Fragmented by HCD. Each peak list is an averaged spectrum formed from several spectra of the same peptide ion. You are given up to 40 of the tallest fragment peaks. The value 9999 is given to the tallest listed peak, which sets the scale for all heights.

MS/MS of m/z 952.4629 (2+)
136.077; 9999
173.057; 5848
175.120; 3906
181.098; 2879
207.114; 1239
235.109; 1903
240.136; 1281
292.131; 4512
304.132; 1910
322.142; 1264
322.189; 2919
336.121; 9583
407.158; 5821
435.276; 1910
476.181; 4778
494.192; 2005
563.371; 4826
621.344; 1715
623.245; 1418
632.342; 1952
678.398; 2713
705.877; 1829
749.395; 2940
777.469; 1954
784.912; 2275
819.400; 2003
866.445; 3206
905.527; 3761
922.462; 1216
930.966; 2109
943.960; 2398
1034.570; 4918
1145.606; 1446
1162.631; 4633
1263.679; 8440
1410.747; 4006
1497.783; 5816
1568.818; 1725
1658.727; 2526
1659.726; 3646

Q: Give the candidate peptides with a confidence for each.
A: (carb)-EYASFTQEQVDKIFR
Certainty: 99%
Lower-ranked matches: none

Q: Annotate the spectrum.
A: Y immonium = 136.08, b(2) = 336.12, y(10) = 1263.68, b(1) = 173.06, b(3) = 407.16, y(12) = 1497.78, y(8) = 1034.57, y(4) = 563.37, b(4)-H2O = 476.18, y(9) = 1162.63, y(11) = 1410.75, y(1) = 175.12, y(7) = 905.53, y(14)^2+ = 866.45, y(12)^2+ = 749.40, y(2) = 322.19, y(5) = 678.40, precursor-NH3^2+ = 943.96, y(13)^2+ = 784.91, b(4) = 494.19, y(6) = 777.47, y(10)^2+ = 632.34, YAS-H2O internal = 304.13, y(3) = 435.28, YA internal = 235.11, y(11)^2+ = 705.88, y(13) = 1568.82, y(9)-NH3 = 1145.61, b(5)-H2O = 623.25, YAS internal = 322.14, YA-CO internal = 207.11

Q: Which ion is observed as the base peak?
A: Ion: Y immonium. m/z: 136.077. Corresponds to the immonium ion of tyrosine.